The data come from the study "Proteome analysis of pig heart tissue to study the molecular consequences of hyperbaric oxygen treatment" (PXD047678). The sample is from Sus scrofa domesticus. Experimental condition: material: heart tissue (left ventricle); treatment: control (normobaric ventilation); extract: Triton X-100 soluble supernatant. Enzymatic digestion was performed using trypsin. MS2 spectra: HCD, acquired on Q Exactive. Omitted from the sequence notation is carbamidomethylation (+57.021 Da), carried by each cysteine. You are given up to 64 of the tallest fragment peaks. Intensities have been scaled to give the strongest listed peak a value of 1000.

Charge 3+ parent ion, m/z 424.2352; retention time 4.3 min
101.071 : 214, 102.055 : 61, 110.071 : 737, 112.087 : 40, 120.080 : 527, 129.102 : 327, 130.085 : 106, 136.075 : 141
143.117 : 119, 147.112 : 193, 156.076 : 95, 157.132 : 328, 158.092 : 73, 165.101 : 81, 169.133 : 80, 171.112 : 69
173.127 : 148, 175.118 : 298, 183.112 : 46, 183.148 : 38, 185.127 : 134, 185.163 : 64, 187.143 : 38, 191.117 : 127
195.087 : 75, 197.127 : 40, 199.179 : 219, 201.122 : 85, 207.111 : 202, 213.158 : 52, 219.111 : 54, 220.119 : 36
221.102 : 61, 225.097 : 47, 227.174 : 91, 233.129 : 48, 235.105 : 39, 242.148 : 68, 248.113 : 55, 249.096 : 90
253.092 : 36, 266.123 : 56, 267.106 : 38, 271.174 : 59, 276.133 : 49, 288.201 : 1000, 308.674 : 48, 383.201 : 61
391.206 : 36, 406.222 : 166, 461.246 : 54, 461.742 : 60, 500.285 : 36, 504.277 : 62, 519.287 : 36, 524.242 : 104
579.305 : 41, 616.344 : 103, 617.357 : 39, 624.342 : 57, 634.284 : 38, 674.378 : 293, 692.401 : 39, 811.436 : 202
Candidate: IAFQHGITDLR [almost certain]
Monoisotopic mass: 1269.6830 Da | Precursor error: +0.6 ppm | Matched intensity: 61% | Backbone bonds with an ion: 8 of 10 | Precursor neutral mass: 1269.684 Da | Order not shown by the fragments: F3-Q4, T8-D9
Labelled peaks: 101.071 Q immonium, 110.071 H immonium, 112.087 R-NH3 immonium, 120.080 F immonium, 143.117 GI-CO internal, 157.132 a2, 158.092 y1-NH3, 171.112 GI internal, 175.118 y1, 185.127 b2, 191.117 AF-CO internal, 195.087 HG internal, 219.111 AF internal, 266.123 QH internal, 271.174 y2-NH3, 276.133 FQ internal, 288.201 y2, 406.222 y7++, 461.246 y8-H2O++, 461.742 y8-NH3++, 504.277 y4, 579.305 y10++, 617.357 y5, 674.378 y6, 811.436 y7